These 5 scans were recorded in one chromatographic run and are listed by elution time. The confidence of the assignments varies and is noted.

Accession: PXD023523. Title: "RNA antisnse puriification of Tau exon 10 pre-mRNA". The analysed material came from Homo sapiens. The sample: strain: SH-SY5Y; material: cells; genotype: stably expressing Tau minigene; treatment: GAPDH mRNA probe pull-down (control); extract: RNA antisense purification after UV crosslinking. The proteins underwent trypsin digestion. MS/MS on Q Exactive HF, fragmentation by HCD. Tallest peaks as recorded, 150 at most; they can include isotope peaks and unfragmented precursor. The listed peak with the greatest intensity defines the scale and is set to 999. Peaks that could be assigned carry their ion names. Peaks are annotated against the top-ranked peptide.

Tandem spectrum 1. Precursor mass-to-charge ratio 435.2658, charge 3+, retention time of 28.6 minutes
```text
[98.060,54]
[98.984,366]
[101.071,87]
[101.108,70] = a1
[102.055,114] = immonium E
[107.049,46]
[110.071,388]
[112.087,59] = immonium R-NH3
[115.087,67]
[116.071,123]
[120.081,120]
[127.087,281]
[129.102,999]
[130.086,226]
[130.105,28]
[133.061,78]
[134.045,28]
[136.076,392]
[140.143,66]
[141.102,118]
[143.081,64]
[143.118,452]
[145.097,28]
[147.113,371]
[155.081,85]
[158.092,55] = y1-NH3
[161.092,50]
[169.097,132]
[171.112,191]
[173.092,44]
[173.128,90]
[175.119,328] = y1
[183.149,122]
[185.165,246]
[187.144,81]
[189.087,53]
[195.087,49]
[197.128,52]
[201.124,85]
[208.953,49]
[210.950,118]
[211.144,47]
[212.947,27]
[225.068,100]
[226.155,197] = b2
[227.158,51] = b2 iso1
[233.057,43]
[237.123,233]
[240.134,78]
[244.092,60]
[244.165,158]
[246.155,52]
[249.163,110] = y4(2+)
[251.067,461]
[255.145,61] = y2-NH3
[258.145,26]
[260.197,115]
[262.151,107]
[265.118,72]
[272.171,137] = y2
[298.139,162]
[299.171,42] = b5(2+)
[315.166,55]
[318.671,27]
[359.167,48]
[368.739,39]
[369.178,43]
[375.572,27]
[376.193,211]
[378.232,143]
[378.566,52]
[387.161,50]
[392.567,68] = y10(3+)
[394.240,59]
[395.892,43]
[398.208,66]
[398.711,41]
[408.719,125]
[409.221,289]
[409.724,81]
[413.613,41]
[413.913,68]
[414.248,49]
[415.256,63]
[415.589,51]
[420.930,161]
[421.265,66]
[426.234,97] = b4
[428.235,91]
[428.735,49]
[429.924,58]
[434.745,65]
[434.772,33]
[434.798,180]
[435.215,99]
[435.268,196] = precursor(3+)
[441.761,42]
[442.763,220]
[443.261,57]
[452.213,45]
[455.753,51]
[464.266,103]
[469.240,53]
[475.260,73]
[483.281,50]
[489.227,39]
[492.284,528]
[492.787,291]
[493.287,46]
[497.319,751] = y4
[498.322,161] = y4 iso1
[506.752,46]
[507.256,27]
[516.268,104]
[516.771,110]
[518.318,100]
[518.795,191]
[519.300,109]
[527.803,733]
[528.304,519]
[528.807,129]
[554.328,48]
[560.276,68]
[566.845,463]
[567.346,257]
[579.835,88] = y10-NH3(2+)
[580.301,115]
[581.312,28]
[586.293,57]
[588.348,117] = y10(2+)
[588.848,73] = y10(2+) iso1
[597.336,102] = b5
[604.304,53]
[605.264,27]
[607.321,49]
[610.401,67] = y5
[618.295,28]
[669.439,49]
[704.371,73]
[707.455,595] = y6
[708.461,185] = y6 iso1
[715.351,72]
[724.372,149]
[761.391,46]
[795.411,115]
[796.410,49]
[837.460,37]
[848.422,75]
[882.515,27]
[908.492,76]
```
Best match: KPAEK(carb)PLPKPR, probability 0.65; or K(carb)PAEKPLPKPR, probability 0.20
The peaks do not settle the modification site.
From protein: Hepatoma-derived growth factor-related protein 2 (HDGFL2, Q7Z4V5); Protein positions: 278-288; Protein's organism: Homo sapiens; Neutral mass: 1302.776 Da

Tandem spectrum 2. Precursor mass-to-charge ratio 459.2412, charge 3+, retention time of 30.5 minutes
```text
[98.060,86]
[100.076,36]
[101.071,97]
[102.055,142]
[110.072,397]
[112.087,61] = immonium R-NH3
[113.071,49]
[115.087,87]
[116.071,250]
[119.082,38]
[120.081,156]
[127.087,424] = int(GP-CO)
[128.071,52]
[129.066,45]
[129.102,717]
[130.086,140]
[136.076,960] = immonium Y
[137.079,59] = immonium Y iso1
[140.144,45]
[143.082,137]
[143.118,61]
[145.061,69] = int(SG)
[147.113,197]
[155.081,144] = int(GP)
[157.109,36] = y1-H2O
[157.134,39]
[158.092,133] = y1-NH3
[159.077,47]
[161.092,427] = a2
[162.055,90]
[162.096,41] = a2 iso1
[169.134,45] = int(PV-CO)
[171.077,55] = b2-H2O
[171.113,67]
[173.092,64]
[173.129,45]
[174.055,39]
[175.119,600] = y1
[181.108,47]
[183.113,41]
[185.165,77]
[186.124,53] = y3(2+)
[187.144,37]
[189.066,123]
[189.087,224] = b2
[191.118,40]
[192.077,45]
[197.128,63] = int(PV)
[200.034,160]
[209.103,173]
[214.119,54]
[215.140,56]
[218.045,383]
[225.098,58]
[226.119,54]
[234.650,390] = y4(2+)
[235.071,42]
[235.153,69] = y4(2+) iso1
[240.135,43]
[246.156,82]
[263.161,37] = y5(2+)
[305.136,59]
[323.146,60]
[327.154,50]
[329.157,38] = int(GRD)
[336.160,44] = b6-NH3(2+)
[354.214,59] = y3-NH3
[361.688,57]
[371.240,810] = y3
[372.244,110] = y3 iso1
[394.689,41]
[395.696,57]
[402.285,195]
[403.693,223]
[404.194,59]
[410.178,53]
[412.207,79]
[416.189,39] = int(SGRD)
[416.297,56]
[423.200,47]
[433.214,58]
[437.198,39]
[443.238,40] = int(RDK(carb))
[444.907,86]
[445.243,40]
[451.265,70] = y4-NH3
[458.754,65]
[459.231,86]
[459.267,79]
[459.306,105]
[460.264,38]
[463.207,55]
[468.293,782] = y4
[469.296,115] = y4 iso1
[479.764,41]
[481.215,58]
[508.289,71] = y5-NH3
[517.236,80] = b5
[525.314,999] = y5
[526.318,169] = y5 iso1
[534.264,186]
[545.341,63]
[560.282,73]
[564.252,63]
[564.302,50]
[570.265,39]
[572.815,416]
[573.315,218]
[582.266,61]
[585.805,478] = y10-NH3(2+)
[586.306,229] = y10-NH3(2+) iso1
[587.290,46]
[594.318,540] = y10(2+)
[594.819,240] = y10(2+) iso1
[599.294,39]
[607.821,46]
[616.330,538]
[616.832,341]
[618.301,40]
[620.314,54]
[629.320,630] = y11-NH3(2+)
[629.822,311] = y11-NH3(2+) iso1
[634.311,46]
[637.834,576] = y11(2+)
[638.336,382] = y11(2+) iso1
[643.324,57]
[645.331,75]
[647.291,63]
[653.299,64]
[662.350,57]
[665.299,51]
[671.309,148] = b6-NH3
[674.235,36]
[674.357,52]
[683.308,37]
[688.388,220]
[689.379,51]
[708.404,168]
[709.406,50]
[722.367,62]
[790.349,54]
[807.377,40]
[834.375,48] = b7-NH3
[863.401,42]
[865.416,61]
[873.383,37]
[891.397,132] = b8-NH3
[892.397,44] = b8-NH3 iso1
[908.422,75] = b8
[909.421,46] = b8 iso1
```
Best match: TSGRDK(carb)YGPPVR, probability 0.90
PTMs: carbamylation on K6; Error: +1.0 ppm; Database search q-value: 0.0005; From protein: Serine/arginine-rich splicing factor 6 (SRSF6, Q13247); Protein positions: 96-107; Protein's organism: Homo sapiens; Neutral mass: 1374.702 Da

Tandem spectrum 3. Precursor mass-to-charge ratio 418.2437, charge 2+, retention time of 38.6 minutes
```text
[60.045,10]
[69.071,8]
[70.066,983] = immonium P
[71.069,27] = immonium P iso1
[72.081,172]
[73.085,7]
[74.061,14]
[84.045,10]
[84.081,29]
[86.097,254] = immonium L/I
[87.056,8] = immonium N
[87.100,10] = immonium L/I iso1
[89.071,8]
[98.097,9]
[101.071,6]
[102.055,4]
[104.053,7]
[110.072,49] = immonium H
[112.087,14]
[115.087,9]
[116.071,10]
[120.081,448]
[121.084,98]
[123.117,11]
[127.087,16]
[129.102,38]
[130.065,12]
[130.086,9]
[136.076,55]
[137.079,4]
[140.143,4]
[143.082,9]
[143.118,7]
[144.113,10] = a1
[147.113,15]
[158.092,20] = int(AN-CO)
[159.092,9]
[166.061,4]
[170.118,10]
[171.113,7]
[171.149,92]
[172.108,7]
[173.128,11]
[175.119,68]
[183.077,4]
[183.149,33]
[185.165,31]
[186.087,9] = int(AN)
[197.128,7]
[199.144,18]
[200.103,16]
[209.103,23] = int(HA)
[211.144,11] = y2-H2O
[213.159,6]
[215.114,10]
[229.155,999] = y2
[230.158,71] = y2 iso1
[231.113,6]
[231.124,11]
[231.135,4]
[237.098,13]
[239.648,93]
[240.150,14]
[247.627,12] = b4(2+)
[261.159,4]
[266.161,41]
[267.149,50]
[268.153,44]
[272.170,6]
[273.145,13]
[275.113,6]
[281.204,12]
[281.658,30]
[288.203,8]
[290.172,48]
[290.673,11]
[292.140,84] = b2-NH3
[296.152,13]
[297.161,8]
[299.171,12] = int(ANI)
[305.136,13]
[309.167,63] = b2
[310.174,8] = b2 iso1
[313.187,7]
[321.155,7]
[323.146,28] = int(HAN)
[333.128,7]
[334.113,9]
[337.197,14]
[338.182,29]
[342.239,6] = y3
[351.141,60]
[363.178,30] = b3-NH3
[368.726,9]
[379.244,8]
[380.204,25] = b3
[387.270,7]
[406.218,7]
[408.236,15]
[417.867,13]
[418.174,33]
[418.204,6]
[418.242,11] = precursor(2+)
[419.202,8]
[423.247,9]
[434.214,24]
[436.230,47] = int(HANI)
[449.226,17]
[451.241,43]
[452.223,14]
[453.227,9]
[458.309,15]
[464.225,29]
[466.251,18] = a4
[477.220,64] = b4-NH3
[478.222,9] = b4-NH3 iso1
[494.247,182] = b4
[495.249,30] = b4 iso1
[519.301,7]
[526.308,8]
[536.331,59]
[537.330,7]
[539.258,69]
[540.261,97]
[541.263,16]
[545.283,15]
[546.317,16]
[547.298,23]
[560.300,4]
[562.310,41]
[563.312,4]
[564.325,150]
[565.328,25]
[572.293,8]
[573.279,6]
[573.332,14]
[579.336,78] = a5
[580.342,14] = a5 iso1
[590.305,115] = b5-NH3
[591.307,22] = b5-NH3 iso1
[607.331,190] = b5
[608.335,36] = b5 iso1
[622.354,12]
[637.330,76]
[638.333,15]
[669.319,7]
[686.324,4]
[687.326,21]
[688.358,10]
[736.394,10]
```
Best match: K(carb)HANIPL, probability 0.85
PTMs: carbamylation on K1; Error: +2.0 ppm; From protein: Propionyl-CoA carboxylase beta chain, mitochondrial (PCCB, P05166); Protein positions: 533-539; Protein's organism: Homo sapiens; Neutral mass: 834.473 Da

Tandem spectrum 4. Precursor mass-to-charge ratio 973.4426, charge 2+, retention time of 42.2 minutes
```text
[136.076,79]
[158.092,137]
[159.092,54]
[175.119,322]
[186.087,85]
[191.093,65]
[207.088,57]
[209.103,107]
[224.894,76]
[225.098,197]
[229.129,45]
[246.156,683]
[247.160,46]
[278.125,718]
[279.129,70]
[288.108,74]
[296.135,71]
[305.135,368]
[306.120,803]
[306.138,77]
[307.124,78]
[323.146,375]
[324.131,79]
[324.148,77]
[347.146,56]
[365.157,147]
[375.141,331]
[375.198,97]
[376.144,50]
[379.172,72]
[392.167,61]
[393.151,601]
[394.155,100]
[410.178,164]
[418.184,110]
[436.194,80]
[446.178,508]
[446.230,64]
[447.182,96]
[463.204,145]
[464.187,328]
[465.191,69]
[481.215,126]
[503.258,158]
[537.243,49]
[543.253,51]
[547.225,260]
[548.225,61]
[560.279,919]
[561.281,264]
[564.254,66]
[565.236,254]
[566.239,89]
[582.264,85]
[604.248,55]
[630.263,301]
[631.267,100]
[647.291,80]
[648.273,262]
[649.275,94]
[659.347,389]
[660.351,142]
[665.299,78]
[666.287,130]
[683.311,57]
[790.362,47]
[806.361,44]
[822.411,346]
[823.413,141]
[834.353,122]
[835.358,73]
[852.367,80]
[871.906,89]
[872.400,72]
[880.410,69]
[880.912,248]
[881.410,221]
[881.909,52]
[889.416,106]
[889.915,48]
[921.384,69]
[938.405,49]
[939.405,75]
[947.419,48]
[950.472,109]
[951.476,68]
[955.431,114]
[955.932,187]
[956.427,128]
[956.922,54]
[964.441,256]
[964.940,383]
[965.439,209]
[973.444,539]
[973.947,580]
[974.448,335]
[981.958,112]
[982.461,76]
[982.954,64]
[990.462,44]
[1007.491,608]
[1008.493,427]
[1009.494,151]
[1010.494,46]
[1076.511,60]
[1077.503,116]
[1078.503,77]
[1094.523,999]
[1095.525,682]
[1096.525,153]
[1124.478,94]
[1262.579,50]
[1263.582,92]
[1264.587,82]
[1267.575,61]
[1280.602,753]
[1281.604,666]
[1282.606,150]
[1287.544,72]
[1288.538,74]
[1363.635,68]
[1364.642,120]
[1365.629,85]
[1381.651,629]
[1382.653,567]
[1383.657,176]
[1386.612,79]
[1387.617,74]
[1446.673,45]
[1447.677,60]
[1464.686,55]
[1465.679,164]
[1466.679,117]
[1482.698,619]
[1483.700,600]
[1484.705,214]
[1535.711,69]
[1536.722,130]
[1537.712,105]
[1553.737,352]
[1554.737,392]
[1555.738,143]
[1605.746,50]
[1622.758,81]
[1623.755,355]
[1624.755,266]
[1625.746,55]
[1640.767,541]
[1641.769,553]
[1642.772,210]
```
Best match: none found
Neutral mass: 1944.871 Da

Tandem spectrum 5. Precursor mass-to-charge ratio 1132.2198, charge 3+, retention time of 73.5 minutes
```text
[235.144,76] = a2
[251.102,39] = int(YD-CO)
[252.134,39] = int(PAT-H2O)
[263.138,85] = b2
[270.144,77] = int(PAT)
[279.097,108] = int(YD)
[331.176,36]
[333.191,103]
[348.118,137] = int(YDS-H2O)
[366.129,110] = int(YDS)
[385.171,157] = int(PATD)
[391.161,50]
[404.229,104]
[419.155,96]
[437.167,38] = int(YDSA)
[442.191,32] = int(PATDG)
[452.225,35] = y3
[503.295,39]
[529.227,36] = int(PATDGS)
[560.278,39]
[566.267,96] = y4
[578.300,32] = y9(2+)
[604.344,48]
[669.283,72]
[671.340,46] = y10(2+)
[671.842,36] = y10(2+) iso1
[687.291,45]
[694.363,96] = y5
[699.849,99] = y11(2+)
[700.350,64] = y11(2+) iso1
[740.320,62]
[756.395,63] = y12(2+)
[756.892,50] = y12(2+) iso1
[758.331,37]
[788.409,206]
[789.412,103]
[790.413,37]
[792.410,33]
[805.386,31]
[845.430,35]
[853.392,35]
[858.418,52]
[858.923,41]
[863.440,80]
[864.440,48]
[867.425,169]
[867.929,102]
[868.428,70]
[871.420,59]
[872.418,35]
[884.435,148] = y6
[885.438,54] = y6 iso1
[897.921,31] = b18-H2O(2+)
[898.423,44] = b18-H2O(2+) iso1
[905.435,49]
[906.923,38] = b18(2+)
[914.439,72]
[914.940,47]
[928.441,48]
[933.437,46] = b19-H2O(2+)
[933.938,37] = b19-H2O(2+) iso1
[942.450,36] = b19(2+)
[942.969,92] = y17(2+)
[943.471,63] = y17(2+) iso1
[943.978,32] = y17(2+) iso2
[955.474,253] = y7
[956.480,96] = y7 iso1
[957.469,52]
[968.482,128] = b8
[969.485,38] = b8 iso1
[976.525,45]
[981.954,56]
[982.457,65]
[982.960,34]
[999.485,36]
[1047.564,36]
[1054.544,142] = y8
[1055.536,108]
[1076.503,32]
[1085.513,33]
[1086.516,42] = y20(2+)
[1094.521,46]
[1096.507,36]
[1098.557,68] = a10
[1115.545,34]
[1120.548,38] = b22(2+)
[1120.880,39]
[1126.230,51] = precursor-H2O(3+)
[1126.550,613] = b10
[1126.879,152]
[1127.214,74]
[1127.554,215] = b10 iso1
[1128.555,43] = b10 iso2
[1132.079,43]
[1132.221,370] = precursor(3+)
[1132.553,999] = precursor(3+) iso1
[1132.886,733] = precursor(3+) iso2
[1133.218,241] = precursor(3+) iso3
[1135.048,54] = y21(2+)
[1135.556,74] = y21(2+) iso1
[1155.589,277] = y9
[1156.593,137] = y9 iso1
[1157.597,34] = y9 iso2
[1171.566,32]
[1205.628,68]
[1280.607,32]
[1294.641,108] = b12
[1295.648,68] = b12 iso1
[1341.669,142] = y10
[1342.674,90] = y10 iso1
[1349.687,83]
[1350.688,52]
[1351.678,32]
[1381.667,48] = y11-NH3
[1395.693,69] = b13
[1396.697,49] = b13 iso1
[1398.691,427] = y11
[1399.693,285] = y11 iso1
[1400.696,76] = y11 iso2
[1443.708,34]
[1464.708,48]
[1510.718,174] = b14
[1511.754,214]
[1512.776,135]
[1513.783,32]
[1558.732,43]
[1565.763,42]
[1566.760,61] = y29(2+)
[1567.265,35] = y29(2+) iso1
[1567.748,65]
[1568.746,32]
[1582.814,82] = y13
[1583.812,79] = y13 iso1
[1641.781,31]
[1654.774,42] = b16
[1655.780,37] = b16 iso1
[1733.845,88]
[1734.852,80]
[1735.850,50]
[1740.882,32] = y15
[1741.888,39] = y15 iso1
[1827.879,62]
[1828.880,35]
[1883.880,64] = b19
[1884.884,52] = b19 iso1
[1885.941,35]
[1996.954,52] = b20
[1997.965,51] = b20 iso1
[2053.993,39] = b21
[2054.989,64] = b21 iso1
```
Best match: YVLTGRYDSAPATDGSGTALGWTVAW(kyn)KNNYR, probability 0.90
PTMs: oxidation to kynurenine on W26; Error: -0.1 ppm; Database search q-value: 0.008; From protein: Streptavidin (P22629); Protein positions: 78-108; Protein's organism: Streptomyces avidinii; Neutral mass: 3393.638 Da